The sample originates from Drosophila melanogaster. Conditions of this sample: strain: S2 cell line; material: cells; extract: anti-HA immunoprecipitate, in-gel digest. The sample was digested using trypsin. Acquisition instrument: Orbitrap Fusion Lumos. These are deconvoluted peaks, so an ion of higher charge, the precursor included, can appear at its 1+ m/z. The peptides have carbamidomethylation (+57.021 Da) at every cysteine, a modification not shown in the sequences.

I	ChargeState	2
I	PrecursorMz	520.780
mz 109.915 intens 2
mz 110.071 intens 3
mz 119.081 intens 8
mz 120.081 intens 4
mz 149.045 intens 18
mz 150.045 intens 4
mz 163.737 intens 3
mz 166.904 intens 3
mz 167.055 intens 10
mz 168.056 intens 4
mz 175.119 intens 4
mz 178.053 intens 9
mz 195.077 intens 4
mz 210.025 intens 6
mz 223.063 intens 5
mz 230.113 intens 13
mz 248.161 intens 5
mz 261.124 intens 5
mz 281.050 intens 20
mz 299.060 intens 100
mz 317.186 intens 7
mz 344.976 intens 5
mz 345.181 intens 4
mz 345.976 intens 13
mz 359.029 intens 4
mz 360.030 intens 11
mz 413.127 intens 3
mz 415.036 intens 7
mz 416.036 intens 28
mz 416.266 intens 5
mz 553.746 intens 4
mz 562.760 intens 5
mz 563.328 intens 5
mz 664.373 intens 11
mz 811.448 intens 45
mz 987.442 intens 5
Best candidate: TQFTFIQR (confidence 98%)
Monoisotopic mass: 1039.5451 Da | Bond coverage: 5 of 7
Peak annotations: 120.081 immonium F, 175.119 y1, 230.113 b2, 416.266 y3, 563.328 y4, 664.373 y5, 811.448 y6